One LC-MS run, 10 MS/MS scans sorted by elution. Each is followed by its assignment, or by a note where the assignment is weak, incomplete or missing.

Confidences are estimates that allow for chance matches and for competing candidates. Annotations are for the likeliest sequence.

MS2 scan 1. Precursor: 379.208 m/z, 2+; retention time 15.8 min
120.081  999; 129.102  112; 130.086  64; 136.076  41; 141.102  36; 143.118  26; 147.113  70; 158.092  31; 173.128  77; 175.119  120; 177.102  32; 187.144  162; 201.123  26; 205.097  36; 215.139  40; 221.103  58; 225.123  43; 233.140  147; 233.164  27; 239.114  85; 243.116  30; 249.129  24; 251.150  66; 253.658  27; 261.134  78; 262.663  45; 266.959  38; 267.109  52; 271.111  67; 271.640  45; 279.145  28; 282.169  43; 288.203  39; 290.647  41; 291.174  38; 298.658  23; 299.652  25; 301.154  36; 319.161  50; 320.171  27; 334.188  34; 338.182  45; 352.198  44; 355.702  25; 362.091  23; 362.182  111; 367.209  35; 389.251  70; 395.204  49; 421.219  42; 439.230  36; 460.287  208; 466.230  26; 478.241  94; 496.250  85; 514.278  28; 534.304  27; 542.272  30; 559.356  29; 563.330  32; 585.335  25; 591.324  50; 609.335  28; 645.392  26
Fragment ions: none made
Shortlist: unassigned

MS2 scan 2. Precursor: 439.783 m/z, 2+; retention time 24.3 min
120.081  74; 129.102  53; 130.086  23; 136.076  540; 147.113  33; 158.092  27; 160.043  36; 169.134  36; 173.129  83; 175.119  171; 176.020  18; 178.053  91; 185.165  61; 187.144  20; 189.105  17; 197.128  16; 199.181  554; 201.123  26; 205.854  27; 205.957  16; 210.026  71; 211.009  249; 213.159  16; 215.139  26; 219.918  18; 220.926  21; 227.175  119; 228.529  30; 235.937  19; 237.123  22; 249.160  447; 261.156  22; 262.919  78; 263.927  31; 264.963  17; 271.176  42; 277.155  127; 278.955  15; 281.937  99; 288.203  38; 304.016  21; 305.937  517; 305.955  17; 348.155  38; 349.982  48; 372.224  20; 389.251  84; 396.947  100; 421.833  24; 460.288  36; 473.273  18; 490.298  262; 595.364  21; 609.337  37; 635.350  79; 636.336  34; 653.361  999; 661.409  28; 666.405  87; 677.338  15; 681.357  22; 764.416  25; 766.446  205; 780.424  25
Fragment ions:
175.119	y1 +R
288.203	y2 +L
595.364	y5 +GHL
666.405	y6 +A
213.159	b2 +VI
158.092	y1-17
271.176	y2-17
185.165	a2
Shortlist: {"VIAGHLLR": "30%"}

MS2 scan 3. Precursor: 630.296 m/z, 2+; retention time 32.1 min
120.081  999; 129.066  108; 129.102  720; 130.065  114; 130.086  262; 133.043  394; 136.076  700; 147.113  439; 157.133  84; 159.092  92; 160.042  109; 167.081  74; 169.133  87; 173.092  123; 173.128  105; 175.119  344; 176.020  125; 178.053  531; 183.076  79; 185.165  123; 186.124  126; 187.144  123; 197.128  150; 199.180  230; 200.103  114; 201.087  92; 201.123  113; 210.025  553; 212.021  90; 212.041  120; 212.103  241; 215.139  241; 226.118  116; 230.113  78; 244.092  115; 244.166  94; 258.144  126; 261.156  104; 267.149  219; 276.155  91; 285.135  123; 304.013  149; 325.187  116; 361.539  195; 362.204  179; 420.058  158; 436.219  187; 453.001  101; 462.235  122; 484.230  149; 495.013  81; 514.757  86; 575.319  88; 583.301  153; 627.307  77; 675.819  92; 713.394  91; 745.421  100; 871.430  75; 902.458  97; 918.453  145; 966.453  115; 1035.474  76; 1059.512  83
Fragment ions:
147.113	y1 +K
261.156	y2 +N
362.204	y3 +T
129.102	y1-18
130.086	y1-17
215.139	a2
120.081	imm F
133.043	imm C(cam)
Shortlist: {"ELC(cam)SM(ox)FITNK selected as M+1": "30%"}

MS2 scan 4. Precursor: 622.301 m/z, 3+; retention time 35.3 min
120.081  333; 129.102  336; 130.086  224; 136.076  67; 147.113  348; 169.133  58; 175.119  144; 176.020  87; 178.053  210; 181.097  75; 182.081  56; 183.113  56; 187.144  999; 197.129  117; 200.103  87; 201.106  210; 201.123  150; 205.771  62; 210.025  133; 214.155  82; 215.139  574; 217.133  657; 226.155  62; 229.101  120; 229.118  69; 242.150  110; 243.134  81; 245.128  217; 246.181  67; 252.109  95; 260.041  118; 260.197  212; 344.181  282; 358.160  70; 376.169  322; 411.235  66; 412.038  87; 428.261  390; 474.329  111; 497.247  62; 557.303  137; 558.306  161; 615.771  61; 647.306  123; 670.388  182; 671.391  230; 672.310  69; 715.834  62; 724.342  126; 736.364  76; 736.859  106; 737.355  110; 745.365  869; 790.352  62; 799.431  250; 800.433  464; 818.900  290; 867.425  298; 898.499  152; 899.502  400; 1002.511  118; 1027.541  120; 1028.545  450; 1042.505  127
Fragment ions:
147.113	y1 +K
260.197	y2 +L
187.144	y3(2+) +L
474.329	y4 +T
1042.505	y10
647.306	y12(2+) +NH
745.365	y14(2+) +PV
497.247	y14(3+)
818.900	y15(2+) +F
867.425	y16(2+) +P
229.101	b2 +MP
376.169	b3 +F
129.102	y1-18
130.086	y1-17
736.364	y14-18(2+)
736.859	y14-17(2+)
358.160	b3-18
201.106	a2
120.081	imm F
737.355	y14-17(2+)+i
Shortlist: {"MPFPVNHGASSEDTLLK with a sodium ion in place of a proton (+21.982 Da) (unlocalised)": "90%"}
Protein match: Ubiquitin carboxyl-terminal hydrolase isozyme L1 (UCHL1, P09936)

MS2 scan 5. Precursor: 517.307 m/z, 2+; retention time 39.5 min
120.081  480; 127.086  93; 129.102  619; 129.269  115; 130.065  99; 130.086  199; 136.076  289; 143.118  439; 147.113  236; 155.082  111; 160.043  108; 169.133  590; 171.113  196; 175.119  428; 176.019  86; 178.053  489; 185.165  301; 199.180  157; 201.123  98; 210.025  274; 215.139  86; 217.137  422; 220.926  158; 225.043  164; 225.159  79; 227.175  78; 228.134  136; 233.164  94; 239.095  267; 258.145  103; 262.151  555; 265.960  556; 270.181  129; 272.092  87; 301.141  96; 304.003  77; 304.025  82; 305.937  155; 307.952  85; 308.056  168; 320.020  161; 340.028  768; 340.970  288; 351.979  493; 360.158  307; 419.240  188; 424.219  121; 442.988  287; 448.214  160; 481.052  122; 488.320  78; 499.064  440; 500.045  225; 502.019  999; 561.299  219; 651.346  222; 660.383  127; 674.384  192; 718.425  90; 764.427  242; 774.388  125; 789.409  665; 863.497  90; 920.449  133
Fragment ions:
147.113	y1 +K
424.219	y3 +NY
651.346	y5 +NL
764.427	y6 +I
863.497	y7 +V
171.113	b2 +GL
270.181	b3 +V
129.102	y1-18
130.086	y1-17
143.118	a2
136.076	imm Y
Shortlist: {"GLVINLNYK": "80%"}

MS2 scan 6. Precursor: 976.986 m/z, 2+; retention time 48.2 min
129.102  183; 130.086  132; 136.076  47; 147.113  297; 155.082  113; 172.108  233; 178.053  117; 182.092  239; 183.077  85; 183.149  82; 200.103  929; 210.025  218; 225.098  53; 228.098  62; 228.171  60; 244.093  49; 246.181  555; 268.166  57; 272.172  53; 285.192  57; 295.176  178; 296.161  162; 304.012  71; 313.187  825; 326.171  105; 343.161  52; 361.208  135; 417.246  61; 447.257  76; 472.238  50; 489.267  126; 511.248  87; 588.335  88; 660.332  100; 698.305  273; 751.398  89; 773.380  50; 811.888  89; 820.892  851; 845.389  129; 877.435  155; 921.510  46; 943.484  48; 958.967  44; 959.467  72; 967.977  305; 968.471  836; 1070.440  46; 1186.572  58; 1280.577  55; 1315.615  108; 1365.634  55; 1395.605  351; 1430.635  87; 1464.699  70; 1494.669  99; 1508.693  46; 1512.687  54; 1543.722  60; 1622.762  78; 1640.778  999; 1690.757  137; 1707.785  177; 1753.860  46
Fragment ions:
147.113	y1 +K
246.181	y2 +V
361.208	y3 +D
489.267	y4 +Q
588.335	y5 +V
751.398	y6 +Y
921.510	y8 +GI
1430.635	y12
1543.722	y13 +L
1640.778	y14 +P
820.892	y14(2+)
1753.860	y15 +I
877.435	y15(2+)
200.103	b2 +QA
313.187	b3 +I
660.332	b6 +PLD(na)
1365.634	b12
1464.699	b13 +V
1707.785	b15 +QD
129.102	y1-18
130.086	y1-17
228.171	y2-18
472.238	y4-17
1622.762	y14-18
811.888	y14-18(2+)
182.092	b2-18
183.077	b2-17
295.176	b3-18
296.161	b3-17
1690.757	b15-17
172.108	a2
285.192	a3
967.977	precursor-18(2+)
968.471	precursor-17(2+)
244.093	internal EN
343.161	internal VQD
136.076	imm Y
Shortlist: {"QAIPLDENEGIYVQDVK, carrying a sodium ion in place of a proton (+21.982 Da) at an undetermined site": "90%"}
Protein match: Major vault protein (MVP, Q14764)

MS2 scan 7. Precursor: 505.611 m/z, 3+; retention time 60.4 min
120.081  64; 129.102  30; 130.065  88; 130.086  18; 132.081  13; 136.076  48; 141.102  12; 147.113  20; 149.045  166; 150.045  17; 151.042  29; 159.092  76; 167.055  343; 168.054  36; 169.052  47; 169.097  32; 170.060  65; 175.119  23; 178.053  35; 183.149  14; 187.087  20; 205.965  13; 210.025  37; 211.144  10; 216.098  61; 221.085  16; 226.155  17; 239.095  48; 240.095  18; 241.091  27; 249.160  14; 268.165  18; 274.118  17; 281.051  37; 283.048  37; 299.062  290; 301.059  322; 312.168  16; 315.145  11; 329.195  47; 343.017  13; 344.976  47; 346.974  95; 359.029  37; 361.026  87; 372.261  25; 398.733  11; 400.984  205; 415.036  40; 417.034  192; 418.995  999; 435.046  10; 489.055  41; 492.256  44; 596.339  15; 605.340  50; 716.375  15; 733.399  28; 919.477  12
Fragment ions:
175.119	y1 +R
329.195	y3 +PG
492.256	y4 +Y
605.340	y5 +L
733.399	y6 +Q
919.477	y7 +W
216.098	b2 +SQ
596.339	b6
312.168	y3-17
716.375	y6-17
136.076	imm Y
159.092	imm W
Shortlist: {"SQLPAVWQLYPGR": "90%"}
Matched intensity: 10%
Backbone bonds with an ion: 7 of 12
Protein match: T-cell leukemia/lymphoma protein 1B (TCL1B, O95988)

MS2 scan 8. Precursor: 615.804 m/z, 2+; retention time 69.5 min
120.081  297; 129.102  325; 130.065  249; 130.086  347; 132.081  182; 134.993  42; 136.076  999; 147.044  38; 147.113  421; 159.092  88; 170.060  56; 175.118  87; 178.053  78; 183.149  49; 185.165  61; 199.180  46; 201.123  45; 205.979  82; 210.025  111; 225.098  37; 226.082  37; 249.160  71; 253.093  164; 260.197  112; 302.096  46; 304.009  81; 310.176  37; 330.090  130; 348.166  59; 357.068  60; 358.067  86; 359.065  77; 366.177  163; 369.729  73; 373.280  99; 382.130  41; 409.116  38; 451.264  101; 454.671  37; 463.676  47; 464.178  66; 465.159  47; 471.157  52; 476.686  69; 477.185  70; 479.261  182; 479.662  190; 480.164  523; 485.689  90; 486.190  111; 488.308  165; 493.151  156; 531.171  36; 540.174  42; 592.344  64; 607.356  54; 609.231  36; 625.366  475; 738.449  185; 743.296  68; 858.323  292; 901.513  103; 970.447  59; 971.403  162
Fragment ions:
147.113	y1 +K
260.197	y2 +L
373.280	y3 +L
488.308	y4 +D
625.366	y5 +H
738.449	y6 +I
369.729	y6(2+)
901.513	y7 +Y
451.264	y7(2+)
330.090	b2 +C(pyrocam)W
493.151	b3 +Y
743.296	b5 +IH
858.323	b6 +D
971.403	b7 +L
129.102	y1-18
130.086	y1-17
607.356	y5-18
302.096	a2
465.159	a3
225.098	internal HD-28
253.093	internal HD
366.177	internal IHD
479.261	internal IHDL
136.076	imm Y
159.092	imm W
Shortlist: {"C(pyrocam)WYIHDLLK": "75%"}

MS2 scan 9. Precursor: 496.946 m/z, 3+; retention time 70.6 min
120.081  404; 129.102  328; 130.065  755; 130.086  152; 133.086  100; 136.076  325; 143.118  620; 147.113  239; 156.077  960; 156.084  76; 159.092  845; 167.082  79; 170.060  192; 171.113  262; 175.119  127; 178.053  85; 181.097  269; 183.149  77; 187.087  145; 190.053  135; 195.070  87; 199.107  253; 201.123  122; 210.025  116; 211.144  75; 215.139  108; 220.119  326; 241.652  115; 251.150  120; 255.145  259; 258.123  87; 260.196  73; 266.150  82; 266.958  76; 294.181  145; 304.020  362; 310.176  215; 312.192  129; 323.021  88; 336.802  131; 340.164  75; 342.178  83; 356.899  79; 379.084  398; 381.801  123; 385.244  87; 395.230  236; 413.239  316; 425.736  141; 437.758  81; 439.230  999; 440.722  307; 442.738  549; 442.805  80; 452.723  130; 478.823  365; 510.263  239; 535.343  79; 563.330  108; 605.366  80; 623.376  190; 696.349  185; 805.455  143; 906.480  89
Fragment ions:
156.077	y1 +H
255.145	y2 +V
342.178	y3 +S
439.230	y4 +P
220.119	y4(2+)
510.263	y5 +A
696.349	y6 +W
906.480	y8 +PL
171.113	b2 +GL
143.118	a2
294.181	internal LPT-18
312.192	internal LPT
413.239	internal PTIT
623.376	internal PTITPL
159.092	imm W
Shortlist: {"GLPTITPLWAPSVH": "99%"}
Matched intensity: 39%
Backbone bonds with an ion: 8 of 13
Protein match: Astacin-like metalloendopeptidase (ASTL, Q6HA08)

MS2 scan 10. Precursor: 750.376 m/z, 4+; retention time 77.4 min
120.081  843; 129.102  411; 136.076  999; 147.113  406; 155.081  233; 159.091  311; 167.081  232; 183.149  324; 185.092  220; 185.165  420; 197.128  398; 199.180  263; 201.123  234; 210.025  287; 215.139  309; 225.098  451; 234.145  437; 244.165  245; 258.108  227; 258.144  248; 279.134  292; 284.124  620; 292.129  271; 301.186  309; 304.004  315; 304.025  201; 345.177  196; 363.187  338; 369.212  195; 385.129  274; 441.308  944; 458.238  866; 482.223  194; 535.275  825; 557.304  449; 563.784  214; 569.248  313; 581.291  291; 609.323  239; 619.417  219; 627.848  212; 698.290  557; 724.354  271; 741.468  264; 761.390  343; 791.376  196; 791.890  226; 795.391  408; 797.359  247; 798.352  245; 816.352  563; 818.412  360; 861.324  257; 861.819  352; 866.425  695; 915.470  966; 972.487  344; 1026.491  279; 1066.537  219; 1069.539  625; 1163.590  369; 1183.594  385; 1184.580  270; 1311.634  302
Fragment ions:
147.113	y1 +K
244.165	y2 +P
301.186	y3 +G
557.304	y6 +GAQ
761.390	y8 +GF
818.412	y9 +G
915.470	y10 +P
458.238	y10(2+)
972.487	y11 +G
1069.539	y12 +P
535.275	y12(2+)
563.784	y13(2+) +G
1183.594	y14 +G
1311.634	y16 +GA
816.352	b7
1026.491	b9 +PI
129.102	y1-18
482.223	b4-18
581.291	b5-18
798.352	b7-18
215.139	a2
155.081	internal GP
201.123	internal IS
258.108	internal EQ
258.144	internal ISG
292.129	internal YQ
120.081	imm F
136.076	imm Y
Shortlist: {"ELEQVCNPIISGLYQGAGGPGPGGFGAQGPK": "90%"}
Matched intensity: 50%
Backbone bonds with an ion: 14 of 30
Protein match: Heat shock 70 kDa protein 1A (HSPA1A, P0DMV8)

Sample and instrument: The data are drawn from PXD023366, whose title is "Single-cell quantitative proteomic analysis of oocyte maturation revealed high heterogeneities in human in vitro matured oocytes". Taxonomy: Homo sapiens. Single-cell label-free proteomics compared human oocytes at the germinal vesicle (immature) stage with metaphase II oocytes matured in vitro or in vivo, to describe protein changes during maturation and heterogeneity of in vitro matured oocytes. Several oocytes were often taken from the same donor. Sample conditions: material: oocyte (single cell); time: germinal vesicle stage; treatment: none (immature). Cleaved with trypsin. Instrument and fragmentation method: Q Exactive HF, HCD.